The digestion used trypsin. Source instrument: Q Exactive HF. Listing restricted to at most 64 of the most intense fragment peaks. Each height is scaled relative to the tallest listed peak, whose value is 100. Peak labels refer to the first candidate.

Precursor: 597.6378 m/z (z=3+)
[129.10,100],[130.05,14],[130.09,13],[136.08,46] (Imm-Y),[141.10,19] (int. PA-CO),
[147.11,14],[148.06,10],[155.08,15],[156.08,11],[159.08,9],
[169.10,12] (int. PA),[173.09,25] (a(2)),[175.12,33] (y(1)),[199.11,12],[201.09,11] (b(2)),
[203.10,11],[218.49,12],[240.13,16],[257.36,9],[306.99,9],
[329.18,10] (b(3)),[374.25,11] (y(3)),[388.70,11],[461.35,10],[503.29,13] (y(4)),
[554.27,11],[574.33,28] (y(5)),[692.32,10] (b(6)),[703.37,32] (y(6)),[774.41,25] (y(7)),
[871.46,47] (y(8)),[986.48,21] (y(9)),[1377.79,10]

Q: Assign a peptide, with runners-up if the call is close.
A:
- AEKEAYIDPAEAEKAR [firm]

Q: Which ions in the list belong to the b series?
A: b2, b3 and b6.

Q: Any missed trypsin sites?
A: Uncut after K3 and K14; total 2.